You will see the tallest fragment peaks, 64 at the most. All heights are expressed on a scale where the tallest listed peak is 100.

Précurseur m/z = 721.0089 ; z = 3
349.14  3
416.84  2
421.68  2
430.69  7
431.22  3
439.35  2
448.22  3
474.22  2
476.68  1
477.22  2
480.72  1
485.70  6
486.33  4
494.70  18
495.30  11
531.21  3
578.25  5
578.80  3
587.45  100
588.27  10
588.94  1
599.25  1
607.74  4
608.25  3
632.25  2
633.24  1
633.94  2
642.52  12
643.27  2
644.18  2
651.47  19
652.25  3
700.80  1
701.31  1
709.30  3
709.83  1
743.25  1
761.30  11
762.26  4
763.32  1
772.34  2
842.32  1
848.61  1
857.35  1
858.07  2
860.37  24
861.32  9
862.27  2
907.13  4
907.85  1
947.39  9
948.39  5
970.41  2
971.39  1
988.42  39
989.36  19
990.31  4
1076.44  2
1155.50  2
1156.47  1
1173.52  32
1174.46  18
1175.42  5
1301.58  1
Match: not identified

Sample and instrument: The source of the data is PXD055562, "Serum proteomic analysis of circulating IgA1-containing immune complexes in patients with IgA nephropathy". Biological source: Homo sapiens. Proteins were cut into peptides with trypsin. Recorded on LTQ Orbitrap Velos. Fragments were measured at unit resolution, so match them within 0.5 m/z.